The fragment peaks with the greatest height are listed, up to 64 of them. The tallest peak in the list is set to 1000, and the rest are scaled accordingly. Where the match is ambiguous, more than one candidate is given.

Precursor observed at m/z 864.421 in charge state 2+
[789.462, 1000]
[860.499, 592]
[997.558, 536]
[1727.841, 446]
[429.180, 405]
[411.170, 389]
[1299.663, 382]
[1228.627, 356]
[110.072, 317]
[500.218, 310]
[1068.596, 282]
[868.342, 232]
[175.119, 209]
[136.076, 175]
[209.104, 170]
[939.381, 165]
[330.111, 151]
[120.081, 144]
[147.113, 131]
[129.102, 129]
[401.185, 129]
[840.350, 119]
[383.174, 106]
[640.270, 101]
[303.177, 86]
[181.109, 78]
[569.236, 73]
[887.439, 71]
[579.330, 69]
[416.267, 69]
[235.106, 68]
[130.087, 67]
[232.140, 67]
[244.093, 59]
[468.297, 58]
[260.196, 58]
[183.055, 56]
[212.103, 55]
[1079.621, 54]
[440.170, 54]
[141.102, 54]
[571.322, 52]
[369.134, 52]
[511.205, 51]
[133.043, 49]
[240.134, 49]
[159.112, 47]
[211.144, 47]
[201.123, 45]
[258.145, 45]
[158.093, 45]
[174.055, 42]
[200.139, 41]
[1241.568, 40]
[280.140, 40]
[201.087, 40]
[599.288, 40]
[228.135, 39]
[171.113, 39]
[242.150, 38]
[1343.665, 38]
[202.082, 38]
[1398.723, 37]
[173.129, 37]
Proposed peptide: C[+39.9949]VSVAC[+57.0215]AHAPLYLAGR - 0.70
Measured neutral mass: 1726.827 Da
Identified fragments: y7 = 789.462, y8 = 860.499, y9 = 997.558, precursor = 1727.841, b4 = 429.180, b4-H2O = 411.170, y12 = 1299.663, y11 = 1228.627, imm(H) = 110.072, b5 = 500.218, y10 = 1068.596, b8 = 868.342, y1 = 175.119, imm(Y) = 136.076, AH internal = 209.104, b9 = 939.381, b3 = 330.111, a4 = 401.185, a8 = 840.350, y3 = 303.177, AH-CO internal = 181.109, y5 = 579.330, y2 = 232.140, AC[+57.0215]AH internal = 440.170, C[+57.0215]AH internal = 369.134, imm(C(cam)) = 133.043, SVA-H2O internal = 240.134, PL internal = 211.144, SVA internal = 258.145, y1-NH3 = 158.093, AHA internal = 280.140, VA internal = 171.113, LAG internal = 242.150, y13 = 1398.723

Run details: Organisms in this study: Spodoptera frugiperda and Trichoplusia ni. Conditions of this sample: strain: Sf21; material: cells; extract: tryptic peptides, high pH reversed-phase prefractionated; method: MaxQuant Andromeda peak list, HCD FTMS. Enzymatic digestion was performed using trypsin. The software merged each recognised isotope cluster into one peak at charge 1.